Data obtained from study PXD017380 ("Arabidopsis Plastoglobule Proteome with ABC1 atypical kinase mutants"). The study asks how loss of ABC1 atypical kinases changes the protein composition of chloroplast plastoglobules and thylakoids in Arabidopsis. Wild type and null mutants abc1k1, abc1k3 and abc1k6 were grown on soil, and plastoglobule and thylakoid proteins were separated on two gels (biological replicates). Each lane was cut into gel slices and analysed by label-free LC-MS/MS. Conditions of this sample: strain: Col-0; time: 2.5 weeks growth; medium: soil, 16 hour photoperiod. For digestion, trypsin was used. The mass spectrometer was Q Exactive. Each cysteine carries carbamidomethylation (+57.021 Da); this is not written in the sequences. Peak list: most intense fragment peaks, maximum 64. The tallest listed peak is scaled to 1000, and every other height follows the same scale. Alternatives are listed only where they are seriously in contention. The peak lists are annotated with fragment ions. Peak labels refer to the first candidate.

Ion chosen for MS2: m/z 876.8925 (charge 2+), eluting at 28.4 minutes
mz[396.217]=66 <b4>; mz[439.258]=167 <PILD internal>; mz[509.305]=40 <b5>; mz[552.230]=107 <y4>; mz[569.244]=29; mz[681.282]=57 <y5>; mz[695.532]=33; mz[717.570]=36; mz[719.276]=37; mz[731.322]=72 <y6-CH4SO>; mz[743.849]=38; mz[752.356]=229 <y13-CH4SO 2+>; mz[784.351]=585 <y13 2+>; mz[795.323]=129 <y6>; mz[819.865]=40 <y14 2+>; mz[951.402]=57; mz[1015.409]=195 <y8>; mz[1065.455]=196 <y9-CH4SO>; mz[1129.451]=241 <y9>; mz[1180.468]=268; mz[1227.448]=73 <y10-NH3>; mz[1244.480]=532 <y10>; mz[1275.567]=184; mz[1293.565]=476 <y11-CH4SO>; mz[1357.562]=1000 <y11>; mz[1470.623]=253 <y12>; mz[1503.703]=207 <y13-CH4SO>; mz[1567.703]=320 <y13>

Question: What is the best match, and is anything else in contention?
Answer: NAPILDNGYNEEEM[+15.9949]K
Confidence in the match: 99%

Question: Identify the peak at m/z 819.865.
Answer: The peak at m/z 819.865 is the ion y14 2+, which here means the last 14 residues (APILDNGYNEEEMK), charge 2+.

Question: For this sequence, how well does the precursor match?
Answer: The error is +1.8 ppm, given a calculated m/z of 876.8909.

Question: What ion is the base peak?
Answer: m/z 1357.562 is assigned as y11, that is, the last 11 residues (LDNGYNEEEMK), charge 1+.